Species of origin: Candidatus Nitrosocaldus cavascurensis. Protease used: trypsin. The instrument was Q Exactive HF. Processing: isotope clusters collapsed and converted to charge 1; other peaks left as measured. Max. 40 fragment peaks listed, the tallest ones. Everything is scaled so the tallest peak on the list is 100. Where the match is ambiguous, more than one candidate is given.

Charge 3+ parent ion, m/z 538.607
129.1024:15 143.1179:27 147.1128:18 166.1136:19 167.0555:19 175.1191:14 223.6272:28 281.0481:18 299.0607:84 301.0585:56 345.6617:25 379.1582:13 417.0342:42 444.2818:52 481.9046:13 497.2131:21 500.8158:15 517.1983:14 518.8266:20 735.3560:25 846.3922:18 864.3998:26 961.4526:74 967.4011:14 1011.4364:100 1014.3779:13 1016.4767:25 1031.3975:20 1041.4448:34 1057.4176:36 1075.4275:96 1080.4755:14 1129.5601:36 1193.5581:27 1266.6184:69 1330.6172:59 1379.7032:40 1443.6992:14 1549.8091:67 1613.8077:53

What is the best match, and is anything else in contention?
* GLLHIM[+15.9949]KDEDDRR (confident, 99%)

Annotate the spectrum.
1266.6184 y10-CH4SO
1330.6172 y10
1613.8077 precursor
1379.7032 y11-CH4SO
1129.5601 y9-CH4SO
223.6272 y3²⁺
143.1179 a2
1193.5581 y9
1016.4767 y8-CH4SO
345.6617 y5²⁺
166.1136 y2²⁺
1443.6992 y11
175.1191 y1
1080.4755 y8
481.9046 y11³⁺